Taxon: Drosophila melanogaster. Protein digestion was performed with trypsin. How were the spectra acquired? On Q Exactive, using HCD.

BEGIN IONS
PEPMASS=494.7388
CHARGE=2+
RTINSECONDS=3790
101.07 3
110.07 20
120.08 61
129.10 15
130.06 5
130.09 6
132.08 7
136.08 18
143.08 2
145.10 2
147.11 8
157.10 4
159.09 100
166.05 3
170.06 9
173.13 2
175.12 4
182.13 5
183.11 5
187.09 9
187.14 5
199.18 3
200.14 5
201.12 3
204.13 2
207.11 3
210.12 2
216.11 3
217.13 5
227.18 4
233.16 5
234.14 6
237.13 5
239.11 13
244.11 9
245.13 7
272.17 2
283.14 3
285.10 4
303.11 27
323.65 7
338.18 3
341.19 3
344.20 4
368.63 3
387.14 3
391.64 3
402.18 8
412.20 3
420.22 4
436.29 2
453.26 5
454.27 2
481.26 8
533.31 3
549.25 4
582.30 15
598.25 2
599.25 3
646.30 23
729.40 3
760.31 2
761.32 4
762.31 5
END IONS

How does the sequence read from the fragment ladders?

Neutral mass 987.463 Da (precursor m/z 494.7388, 2+).

y series from the C-terminal end, starting value H2O + H+ (19.018):
y1 166.05: +147.03 = M(+15.99)
y2 303.11: +137.06 = H
y3 402.18: +99.07 = V
y4 549.25: +147.07 = F
y5 646.30: +97.05 = P
Remaining mass between the last y ion and MH+: 342.17 = a gap consistent with R + W

What the steps support is (342.17 Da)PFVHM[Oxidation]; they leave the rest open.

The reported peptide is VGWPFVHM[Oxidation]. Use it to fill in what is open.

- VGW: calculated 342.169, observed 342.17
Calculated mass 987.464 Da; observed 987.463 Da.

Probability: 0.90
Close rivals: VGWPFVH[Oxidation]M, 0.05
What each peak is for the first candidate: 159.09 imm. W, 120.08 imm. F, 303.11 y2, 646.30 y5, 110.07 imm. H, 582.30 y5-CH4SO, 129.10 a2, 239.11 y2-CH4SO, 244.11 internal GW, 402.18 y3, 481.26 internal PFVH, 245.13 internal PF, 323.65 y5++, 237.13 internal VH, 217.13 internal PF-CO, 157.10 b2, 344.20 internal PFV, 549.25 y4, 285.10 y2-H2O, 338.18 y3-CH4SO, 166.05 y1, 216.11 internal GW-CO